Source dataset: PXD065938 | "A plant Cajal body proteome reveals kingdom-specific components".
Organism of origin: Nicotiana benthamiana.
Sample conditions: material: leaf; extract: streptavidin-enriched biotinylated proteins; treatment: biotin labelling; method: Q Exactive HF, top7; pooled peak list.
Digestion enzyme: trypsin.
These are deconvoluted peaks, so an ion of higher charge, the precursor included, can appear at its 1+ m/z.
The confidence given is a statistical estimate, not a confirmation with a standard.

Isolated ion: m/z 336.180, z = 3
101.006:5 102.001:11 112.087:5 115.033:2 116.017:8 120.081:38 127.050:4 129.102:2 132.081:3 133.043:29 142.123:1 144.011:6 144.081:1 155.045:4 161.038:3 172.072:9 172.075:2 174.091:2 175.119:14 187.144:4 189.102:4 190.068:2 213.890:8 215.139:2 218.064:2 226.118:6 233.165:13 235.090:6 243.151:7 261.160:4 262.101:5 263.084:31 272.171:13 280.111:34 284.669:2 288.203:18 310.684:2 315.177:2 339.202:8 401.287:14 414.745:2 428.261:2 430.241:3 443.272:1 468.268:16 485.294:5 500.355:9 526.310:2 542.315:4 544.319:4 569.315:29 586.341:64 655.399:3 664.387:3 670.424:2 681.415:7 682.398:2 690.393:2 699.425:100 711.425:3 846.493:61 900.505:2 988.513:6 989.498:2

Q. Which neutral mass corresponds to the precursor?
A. The calculation (m/z − 1.00728) × 3 returns 1005.518 Da.

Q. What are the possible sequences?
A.
1. C[Carbamidomethyl]FLTGRPR | secure, 99%

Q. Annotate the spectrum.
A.
ion	m/z
imm(R-NH3)	112.087
imm(F)	120.081
a1	133.043
y1	175.119
int. LT-CO	187.144
int. LT	215.139
int. FL-CO	233.165
y4^2	243.151
int. FL	261.160
y2	272.171
a2	280.111
y5-H2O^2	284.669
int. TGR	315.177
y7-H2O^2	414.745
int. LTGR	428.261
y4-NH3	468.268
y4	485.294
y5-NH3	569.315
y5	586.341
y6-H2O	681.415
y6-NH3	682.398
y6	699.425
y7	846.493

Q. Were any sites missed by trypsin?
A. No site was missed.

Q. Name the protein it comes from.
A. Small ribosomal subunit protein uS14c (rps14, Q3C1I0, Nicotiana sylvestris), residues 63 to 70; the same sequence is also encoded elsewhere (other genes: 1).

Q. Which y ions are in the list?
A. y1, y2, y4, y5, y6 and y7.

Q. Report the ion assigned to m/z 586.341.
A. The peak at m/z 586.341 belongs to y5, i.e. the last 5 residues (TGRPR), charge 1+.